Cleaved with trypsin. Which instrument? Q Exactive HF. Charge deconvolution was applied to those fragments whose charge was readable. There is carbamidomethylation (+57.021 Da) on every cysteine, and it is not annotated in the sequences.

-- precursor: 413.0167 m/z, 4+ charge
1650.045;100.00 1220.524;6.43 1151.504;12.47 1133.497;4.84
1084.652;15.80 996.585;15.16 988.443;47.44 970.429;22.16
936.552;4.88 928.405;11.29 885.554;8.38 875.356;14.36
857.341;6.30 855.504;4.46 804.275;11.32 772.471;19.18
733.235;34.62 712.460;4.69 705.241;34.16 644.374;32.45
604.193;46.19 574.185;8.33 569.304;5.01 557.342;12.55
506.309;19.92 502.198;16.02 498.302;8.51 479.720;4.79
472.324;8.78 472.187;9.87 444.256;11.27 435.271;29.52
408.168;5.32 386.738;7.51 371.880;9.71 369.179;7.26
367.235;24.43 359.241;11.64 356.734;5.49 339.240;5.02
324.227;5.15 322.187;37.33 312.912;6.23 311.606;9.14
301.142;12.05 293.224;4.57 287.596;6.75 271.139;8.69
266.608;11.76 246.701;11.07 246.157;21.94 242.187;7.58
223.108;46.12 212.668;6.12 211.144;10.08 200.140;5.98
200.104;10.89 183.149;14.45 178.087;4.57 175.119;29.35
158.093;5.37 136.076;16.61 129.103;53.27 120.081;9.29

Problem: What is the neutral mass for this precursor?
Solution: Result 1648.038 Da; calc: (m/z − 1.00728) × 4.

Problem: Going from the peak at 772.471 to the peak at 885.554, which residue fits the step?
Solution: A residue mass of 113.084, that of leucine or isoleucine (L/I), matches the observed gap of 113.083.

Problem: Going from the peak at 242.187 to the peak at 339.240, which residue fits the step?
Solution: The distance between the peaks is 97.053, which fits the residue mass of proline (P), 97.053.

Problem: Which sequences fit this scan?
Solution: IKPIIAQLKGDLLAR, probability 99%

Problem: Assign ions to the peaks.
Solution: 644.374 is y6, 175.119 is y1, 246.157 is y2, 772.471 is y7, 1084.652 is y10, 996.585 is y9-17, 359.241 is y3, 472.324 is y4, 498.302 is y9-18^2+, 885.554 is y8, 242.187 is b2, 386.738 is y7^2+, 158.093 is y1-17, 339.240 is b3

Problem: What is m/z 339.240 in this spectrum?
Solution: The ion b3 accounts for m/z 339.240: the first 3 residues (IKP), charge 1+.

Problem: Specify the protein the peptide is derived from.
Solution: Biotin carboxylase (BJF96_g3229, A0AA44WMY0), residues 1271 to 1285; it is shared, with other genes numbering 1.

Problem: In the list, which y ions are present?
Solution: y1, y2, y3, y4, y6, y7, y8 and y10.

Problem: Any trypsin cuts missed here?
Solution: Number missed: 1, directly after K9.